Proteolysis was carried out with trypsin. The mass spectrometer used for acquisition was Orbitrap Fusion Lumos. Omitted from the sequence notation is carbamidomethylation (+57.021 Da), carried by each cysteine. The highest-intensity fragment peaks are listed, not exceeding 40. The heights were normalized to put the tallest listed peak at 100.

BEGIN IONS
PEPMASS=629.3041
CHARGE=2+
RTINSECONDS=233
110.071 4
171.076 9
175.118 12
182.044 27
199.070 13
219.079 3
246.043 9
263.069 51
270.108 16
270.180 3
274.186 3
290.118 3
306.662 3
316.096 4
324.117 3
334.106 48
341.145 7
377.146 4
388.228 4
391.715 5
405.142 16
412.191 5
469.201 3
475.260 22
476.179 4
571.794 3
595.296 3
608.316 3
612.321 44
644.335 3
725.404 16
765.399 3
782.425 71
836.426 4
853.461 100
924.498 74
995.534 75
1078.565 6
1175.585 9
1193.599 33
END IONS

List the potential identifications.
DM[Oxidation]AAAGLHSNVR
Match confidence: 99%
Other candidates: nothing close

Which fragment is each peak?
immonium H	110.07
y1	175.12
b2-CH4SO	199.07
int M[Oxidation]A	219.08
b2	263.07
b3-CH4SO	270.11
y2	274.19
int M[Oxidation]AA	290.12
b3-H2O	316.10
b3	334.11
b4-CH4SO	341.15
a4	377.15
y3	388.23
y7++	391.72
b4	405.14
b6-CH4SO	469.20
y4	475.26
b5	476.18
y11++	571.79
y5-NH3	595.30
y5	612.32
y6	725.40
y7-NH3	765.40
y7	782.43
y8-NH3	836.43
y8	853.46
y9	924.50
y10	995.53
y11-CH4SO	1078.57